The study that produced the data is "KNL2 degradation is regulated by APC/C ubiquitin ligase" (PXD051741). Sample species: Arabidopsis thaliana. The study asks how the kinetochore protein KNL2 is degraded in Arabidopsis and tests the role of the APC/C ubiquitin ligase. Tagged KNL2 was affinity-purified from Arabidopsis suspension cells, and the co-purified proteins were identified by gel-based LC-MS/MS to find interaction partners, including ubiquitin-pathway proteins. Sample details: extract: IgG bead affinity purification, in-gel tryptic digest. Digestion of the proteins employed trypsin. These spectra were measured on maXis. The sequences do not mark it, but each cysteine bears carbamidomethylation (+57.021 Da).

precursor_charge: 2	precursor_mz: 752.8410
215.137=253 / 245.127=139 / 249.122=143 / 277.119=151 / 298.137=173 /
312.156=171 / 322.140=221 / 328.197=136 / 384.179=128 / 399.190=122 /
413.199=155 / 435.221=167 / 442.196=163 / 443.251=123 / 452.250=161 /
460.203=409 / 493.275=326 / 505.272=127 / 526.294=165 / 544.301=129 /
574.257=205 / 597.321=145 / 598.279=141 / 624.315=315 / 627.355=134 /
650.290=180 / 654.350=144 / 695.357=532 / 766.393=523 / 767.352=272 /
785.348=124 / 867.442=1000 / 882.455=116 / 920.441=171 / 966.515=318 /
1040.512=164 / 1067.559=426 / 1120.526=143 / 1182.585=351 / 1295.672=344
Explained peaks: y(4) (460.20), y(5) (574.26), b(3) (322.14), b(4) (435.22), b(5) (598.28), y(4)-H2O (442.20)
Suggested sequence: TGYLYFWNPETN (0.85)
Mods: none; Matched intensity: 14%; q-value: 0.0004; Residues the ladder does not order: T1-Y3, F6-W7, P9-N12